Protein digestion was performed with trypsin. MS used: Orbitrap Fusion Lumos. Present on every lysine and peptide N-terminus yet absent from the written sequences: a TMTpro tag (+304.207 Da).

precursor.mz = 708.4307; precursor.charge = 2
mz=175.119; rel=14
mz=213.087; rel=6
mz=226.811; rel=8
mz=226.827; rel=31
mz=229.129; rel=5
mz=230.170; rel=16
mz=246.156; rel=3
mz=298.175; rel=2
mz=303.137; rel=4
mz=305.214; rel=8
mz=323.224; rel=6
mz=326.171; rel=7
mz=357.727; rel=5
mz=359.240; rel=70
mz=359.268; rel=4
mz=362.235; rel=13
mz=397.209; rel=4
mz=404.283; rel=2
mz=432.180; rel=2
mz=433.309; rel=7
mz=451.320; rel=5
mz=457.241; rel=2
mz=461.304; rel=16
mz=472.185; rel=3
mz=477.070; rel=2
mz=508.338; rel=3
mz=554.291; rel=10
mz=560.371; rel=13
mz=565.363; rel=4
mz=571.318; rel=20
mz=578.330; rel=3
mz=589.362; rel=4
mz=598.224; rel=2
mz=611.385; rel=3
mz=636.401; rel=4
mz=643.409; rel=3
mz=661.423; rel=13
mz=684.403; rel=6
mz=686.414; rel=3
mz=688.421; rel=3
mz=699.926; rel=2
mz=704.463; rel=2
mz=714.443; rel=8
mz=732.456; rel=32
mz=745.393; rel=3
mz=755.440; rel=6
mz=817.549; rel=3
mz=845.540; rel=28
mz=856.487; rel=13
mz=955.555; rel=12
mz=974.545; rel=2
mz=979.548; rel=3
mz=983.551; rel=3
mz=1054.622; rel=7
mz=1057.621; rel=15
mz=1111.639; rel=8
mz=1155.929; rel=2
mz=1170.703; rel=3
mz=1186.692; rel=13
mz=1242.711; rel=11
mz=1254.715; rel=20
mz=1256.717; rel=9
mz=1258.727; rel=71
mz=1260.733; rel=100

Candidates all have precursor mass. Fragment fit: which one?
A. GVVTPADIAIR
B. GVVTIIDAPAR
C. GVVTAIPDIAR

Answer: C

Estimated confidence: near certain
Peak annotations: 175.119 is y1 | 246.156 is y2 | 359.240 is y3 | 571.318 is y5 | 684.403 is y6 | 755.440 is y7 | 856.487 is y8 | 955.555 is y9 | 1054.622 is y10 | 362.235 is b1 | 461.304 is b2 | 560.371 is b3 | 661.423 is b4 | 732.456 is b5 | 845.540 is b6 | 1057.621 is b8 | 1170.703 is b9 | 229.129 is y2-NH3 | 457.241 is y4-NH3 | 554.291 is y5-NH3 | 643.409 is b4-H2O | 714.443 is b5-H2O | 433.309 is a2 | 704.463 is a5 | 817.549 is a6 | 213.087 is int(PD) | 326.171 is int(IPD) | 397.209 is int(AIPD) | 305.214 is whole tag